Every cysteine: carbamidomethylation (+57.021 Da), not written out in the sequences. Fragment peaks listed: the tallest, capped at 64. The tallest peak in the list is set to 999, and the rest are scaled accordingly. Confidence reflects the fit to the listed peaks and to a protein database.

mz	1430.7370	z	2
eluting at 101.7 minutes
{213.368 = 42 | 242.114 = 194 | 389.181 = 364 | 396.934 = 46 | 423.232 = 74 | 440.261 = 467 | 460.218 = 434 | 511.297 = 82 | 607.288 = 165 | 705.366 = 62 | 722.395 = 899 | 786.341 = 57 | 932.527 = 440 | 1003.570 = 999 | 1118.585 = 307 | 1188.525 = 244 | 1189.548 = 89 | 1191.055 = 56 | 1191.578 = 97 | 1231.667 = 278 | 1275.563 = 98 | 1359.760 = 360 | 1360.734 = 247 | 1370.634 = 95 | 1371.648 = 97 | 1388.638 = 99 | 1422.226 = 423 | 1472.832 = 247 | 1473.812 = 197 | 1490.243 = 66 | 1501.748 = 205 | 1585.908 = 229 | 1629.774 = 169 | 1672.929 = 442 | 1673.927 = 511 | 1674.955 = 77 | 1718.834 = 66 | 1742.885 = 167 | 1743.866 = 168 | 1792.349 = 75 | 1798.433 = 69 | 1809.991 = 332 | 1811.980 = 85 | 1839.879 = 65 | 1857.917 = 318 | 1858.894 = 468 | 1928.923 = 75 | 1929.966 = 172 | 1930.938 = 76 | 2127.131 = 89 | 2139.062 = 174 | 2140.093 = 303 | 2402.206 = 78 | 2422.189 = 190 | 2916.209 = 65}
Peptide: [Acetyl]-AQFAFESDLHSLLQLDAPIPNAPPAR
How sure: 99%
Close rivals: nothing close
Formula: C130H198N34O39 | Theoretical neutral mass: 2859.4555 Da | Intensity explained: 76% | Protein match: Cell division cycle protein 20 homolog (CDC20, Q12834) | Protein positions: 2-27 | Organism: Homo sapiens | Observed mass: 2859.459 Da | Order taken from the database: A1-Q2, E6-L9, P18-I19, P20-N21, P23-R26
Fragment matches: 242.11 [b2]; 389.18 [b3]; 423.23 [y4-NH3]; 440.26 [y4]; 460.22 [b4]; 511.30 [y5]; 607.29 [b5]; 705.37 [y7-NH3]; 722.40 [y7]; 932.53 [y9]; 1003.57 [y10]; 1118.59 [y11]; 1188.53 [b10]; 1231.67 [y12]; 1275.56 [b11]; 1359.76 [y13]; 1370.63 [b12-H2O]; 1371.65 [b12-NH3]; 1388.64 [b12]; 1422.23 [p-NH3++]; 1472.83 [y14]; 1501.75 [b13]; 1585.91 [y15]; 1629.77 [b14]; 1672.93 [y16]; 1673.93 [y16 isotope]; 1742.89 [b15]; 1809.99 [y17]; 1839.88 [b16-H2O]; 1857.92 [b16]; 1928.92 [b17]; 2139.06 [b19]

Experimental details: The sample was taken from Homo sapiens. Recorded for this sample: strain: U2OS; extract: His10-SUMO-2 conjugate purification (denaturing). Enzyme used for proteolysis: trypsin. Precursor fragmentation: HCD.